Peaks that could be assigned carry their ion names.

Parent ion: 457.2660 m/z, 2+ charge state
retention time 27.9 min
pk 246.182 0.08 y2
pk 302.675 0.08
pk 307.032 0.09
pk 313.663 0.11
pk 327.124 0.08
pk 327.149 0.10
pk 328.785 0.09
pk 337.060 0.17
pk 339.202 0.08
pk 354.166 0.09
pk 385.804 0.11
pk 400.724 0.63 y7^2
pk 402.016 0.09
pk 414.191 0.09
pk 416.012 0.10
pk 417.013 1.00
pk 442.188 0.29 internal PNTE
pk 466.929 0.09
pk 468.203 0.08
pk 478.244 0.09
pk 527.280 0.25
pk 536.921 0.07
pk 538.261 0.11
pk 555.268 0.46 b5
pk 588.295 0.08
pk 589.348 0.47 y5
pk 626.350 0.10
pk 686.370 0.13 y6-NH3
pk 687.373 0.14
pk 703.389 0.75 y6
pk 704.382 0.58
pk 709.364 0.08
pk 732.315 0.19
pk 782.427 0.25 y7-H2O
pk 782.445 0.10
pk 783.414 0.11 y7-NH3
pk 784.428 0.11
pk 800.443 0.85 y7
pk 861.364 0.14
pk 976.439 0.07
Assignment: LPNTELVK - 99%
Chemical formula: C41H72N10O13; Theoretical neutral mass: 912.5280 Da; Taxon: Bos taurus; Order not fixed by the main ion series: T4-E5, V7-K8

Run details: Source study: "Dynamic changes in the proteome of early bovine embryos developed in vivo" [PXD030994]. The sample material stems from Bos taurus. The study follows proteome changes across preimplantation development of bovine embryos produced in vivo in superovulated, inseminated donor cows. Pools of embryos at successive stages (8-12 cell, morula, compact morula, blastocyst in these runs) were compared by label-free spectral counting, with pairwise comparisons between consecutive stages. Sample conditions: strain: Holstein (donor dams); material: pooled embryos; setting: developed in vivo; time: blastocyst. The sample was digested using trypsin. The experiment used timsTOF Pro as its mass spectrometer.